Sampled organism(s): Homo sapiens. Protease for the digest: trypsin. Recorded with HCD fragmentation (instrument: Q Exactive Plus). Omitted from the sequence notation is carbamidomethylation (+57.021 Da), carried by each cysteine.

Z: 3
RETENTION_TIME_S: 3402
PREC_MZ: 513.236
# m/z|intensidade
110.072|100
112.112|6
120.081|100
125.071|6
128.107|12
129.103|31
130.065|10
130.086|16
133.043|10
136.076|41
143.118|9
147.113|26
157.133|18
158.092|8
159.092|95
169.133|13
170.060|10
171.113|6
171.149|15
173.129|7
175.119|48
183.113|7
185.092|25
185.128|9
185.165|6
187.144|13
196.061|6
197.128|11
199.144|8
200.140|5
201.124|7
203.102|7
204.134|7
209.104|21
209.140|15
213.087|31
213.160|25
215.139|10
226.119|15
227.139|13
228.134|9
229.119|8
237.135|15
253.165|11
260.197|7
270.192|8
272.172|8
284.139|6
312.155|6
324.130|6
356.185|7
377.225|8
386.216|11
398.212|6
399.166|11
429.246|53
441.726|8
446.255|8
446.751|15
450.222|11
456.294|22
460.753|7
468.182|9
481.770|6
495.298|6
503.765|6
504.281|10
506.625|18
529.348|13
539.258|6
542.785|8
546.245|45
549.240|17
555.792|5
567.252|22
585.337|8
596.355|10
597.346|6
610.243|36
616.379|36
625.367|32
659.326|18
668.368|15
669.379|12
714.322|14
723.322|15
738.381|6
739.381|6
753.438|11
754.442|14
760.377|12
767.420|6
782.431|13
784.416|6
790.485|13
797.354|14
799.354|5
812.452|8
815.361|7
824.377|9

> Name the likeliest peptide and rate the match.
1. AHDGSVFTLCQM[+15.9949]R [very strong, 99%]

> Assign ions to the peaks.
110.072 imm(H) | 120.081 imm(F) | 133.043 imm(C(cam)) | 158.092 y1-NH3 | 175.119 y1 | 209.104 b2 | 324.130 b3 | 386.216 y3-CH4SO | 468.182 b5 | 539.258 a6 | 546.245 y4-CH4SO | 549.240 b6-H2O | 567.252 b6 | 610.243 y4 | 659.326 y5-CH4SO | 714.322 b7 | 723.322 y5 | 760.377 y6-CH4SO | 797.354 b8-H2O | 815.361 b8 | 824.377 y6

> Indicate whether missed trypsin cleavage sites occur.
Missed cleavages: none.